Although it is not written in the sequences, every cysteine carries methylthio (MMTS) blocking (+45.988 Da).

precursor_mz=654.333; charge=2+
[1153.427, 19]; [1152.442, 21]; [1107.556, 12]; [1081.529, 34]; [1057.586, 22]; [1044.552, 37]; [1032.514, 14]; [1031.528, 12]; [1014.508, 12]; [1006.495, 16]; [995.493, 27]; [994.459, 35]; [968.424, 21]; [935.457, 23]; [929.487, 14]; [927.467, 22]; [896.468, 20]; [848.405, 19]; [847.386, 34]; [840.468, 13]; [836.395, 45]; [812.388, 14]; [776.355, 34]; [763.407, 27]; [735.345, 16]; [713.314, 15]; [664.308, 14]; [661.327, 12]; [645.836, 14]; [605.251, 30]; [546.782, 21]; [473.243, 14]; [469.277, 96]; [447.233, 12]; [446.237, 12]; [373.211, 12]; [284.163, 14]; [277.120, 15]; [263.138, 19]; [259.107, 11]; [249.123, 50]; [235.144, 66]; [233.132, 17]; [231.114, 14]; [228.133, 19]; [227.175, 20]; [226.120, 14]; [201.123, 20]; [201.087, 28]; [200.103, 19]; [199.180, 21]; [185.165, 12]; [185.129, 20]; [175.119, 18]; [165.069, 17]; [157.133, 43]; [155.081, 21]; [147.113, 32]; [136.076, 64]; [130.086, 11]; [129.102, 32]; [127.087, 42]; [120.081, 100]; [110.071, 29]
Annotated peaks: y1 175.119 | b3-H2O 284.163 | b4 373.211 | y4 446.237 | y6 664.308 | y7 735.345 | y8 836.395 | y9 935.457 | y10 1006.495
Best candidate: TSLAVTASMPSSR (confidence 90%)
Explained intensity: 11% | Measured neutral mass: 1306.651 Da | Order not shown by the fragments: T1-L3, S8-M9, P10-S12

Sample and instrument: The sample derives from Rattus norvegicus. Liver powder solubilised in 1% SDS, reduced with TCEP, alkylated with MMTS, SP4 cleanup, Lys-C/trypsin digestion, C18 desalting; 50 cm C18 nanoLC, 120 min gradient, Orbitrap Exploris 480 DDA with FAIMS (-40/-60 V). Conditions of this sample: strain: BXH6 recombinant inbred; material: liver; genotype: wild type. Enzymatic digestion was performed using trypsin. Tandem mass spectra were obtained on Orbitrap Exploris 480 by means of HCD fragmentation.